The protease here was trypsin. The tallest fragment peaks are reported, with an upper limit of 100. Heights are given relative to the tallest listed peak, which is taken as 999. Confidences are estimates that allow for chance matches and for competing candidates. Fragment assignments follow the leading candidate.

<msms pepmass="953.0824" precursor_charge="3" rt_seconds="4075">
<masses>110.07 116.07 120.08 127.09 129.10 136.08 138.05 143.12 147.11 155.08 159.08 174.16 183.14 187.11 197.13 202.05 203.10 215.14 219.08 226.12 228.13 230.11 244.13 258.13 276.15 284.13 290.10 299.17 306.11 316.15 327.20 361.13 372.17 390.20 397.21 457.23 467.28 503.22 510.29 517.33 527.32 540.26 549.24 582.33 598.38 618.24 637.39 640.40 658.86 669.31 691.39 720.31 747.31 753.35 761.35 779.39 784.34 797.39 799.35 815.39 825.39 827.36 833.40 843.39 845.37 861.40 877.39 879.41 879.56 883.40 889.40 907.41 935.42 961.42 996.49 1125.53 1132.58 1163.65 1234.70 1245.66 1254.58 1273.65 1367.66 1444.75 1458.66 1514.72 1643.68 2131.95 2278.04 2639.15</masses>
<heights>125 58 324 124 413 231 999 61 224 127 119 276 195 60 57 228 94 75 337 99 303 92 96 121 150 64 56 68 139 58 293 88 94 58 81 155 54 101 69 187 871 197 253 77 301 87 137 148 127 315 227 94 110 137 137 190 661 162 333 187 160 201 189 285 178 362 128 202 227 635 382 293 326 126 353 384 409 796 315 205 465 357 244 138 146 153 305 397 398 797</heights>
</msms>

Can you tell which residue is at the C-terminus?
K (lysine).

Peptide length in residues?
Its length is 25 residues.

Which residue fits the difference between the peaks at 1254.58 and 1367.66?
The residue matching the gap of 113.08 is leucine or isoleucine (L/I), residue mass 113.08.

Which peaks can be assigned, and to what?
- 120.08: Imm-F
- 129.10: y1-H2O
- 136.08: Imm-Y
- 147.11: y1
- 155.08: b2-CH4SO
- 219.08: b2
- 276.15: y2
- 290.10: SSD internal
- 306.11: b3
- 361.13: SSDA internal
- 372.17: LEE internal
- 390.20: FLE internal
- 457.23: EIVD internal
- 540.26: y4
- 669.31: y5
- 784.34: y6
- 883.40: y7
- 996.49: y8
- 1125.53: y9
- 1254.58: y10
- 1367.66: y11
- 1514.72: y12
- 2131.95: y18
- 2639.15: y23

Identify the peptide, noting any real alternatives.
AM[+15.9949]SSDAFGSDDKDFLEEIVDETYEK
ID confidence: very strong

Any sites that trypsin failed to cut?
Yes: after K12 (1 in all).

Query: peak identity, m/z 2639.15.
What appears at m/z 2639.15 is y23, namely the last 23 residues (SSDAFGSDDKDFLEEIVDETYEK), charge 1+.

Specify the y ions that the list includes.
y1, y2, y4, y5, y6, y7, y8, y9, y10, y11, y12, y18 and y23.

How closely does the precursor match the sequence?
The m/z calculates to 953.0797, so the error is +2.9 ppm.